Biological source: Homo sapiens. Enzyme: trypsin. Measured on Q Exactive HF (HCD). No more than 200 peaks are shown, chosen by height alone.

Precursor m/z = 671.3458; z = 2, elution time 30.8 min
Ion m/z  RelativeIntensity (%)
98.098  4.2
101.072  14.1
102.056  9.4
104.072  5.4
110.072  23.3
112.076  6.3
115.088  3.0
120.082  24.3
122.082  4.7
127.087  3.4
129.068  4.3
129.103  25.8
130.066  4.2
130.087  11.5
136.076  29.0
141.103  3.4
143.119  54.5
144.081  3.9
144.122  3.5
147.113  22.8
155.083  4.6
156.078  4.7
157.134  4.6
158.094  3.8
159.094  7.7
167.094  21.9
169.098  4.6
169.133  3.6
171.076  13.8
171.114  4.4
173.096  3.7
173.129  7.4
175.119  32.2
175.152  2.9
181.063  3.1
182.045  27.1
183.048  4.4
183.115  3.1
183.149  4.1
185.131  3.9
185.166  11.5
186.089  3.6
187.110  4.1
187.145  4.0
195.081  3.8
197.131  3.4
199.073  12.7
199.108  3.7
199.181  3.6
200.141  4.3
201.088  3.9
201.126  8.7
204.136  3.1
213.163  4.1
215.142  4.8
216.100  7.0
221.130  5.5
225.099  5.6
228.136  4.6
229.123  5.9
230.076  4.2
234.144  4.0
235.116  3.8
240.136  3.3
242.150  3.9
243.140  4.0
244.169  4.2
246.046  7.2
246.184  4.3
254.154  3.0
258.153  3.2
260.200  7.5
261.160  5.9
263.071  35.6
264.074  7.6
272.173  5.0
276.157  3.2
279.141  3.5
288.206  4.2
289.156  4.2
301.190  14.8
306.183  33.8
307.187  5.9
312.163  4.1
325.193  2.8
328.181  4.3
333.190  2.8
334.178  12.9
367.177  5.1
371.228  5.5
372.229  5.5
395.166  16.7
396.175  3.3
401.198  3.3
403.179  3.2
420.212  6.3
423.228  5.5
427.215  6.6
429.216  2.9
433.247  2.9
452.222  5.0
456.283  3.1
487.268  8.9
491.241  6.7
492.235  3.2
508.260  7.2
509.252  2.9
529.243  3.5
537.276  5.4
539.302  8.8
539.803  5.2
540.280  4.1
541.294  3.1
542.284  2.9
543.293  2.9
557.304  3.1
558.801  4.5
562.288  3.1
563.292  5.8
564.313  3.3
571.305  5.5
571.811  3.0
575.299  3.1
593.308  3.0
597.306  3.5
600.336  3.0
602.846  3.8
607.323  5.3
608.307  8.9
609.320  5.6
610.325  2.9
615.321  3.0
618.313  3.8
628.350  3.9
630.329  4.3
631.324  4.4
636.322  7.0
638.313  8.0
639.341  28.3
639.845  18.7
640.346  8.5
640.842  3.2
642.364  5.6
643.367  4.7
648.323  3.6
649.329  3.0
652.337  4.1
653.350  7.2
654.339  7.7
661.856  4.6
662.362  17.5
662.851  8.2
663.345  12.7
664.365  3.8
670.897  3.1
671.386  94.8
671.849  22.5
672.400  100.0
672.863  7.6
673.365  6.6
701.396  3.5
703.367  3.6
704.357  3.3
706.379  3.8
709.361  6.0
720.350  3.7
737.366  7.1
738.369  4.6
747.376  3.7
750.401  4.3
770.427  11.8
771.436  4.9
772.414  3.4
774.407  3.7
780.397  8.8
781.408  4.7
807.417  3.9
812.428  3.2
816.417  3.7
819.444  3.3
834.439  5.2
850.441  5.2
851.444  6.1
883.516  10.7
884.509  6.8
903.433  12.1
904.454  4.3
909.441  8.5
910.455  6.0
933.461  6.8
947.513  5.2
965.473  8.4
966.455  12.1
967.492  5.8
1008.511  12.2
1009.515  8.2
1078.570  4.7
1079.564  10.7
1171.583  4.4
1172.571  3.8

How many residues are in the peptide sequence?
The peptide has 12 residues.

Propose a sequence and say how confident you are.
1) (cam)-LYVEAAFAGESK 85%

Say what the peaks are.
y1+ (147.113), y2+ (234.144), y4+ (420.212), y5+ (491.241), y6+ (638.313), y7+ (709.361), y8+ (780.397), y9+ (909.441), y10+ (1008.511), y11+ (1171.583), b1+ (171.114), b2+ (334.178), b3+ (433.247), b4+ (562.288), b6+ (704.357), b7+ (851.444), y1-H2O+ (129.103), y1-NH3+ (130.087), y4-NH3+ (403.179), b5-H2O+ (615.321), b8-H2O+ (904.454), a1+ (143.119), a2+ (306.183), immonium E (102.056), immonium F (120.082), immonium Y (136.076), a1+ 13C (144.122), a2+ 13C (307.187), y8+ 13C (781.408), y10+ 13C (1009.515)

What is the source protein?
Neprilysin (MME, P08473), residues 426 to 437.

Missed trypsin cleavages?
No missed sites.

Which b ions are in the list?
b1, b2, b3, b4, b6 and b7.

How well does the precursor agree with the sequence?
Compared with the calculated m/z (671.3379), the error amounts to +11.8 ppm.